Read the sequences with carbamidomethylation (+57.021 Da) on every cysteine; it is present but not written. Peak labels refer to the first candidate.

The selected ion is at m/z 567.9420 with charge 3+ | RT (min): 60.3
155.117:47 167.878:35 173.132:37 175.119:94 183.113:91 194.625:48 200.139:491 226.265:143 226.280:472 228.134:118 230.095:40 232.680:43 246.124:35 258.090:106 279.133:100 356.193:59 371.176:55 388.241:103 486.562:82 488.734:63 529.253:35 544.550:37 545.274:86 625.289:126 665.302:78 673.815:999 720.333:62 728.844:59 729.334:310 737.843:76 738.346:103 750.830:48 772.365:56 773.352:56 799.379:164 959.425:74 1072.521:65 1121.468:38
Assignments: [(175.119, "y1"), (388.241, "y3"), (194.625, "y3++"), (488.734, "y8++"), (545.274, "y9++"), (625.289, "y10++"), (673.815, "y11++"), (737.843, "y12++"), (228.134, "b2"), (356.193, "b3"), (772.365, "y7-H2O"), (773.352, "y7-NH3"), (959.425, "y8-NH3"), (1072.521, "y9-NH3"), (665.302, "y11-NH3++"), (728.844, "y12-H2O++"), (729.334, "y12-NH3++"), (200.139, "a2"), (230.095, "int PC-CO"), (258.090, "int PC"), (371.176, "int PCL"), (738.346, "y12++ isotope")]
Plausible peptides:
1) NLQPCLWSAEDGRR (99%)
Modifications: only the fixed ones
Chemical formula: C71H112N24O23S
Theoretical neutral mass: 1700.8053 Da
Mass error: -0.7 ppm
Matched intensity: 69%
Bonds covered: 7 of 13
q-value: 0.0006
Stretches of unproven order: N1-L2, W7-D11, G12-R13

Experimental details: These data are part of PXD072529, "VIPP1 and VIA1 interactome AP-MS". The study's record names Synechocystis sp. PCC 6803 and Chlamydomonas reinhardtii. Conditions of this sample: extract: co-immunoprecipitation eluate, in-gel trypsin digest. Proteins were cut into peptides with trypsin. Fragmentation = HCD.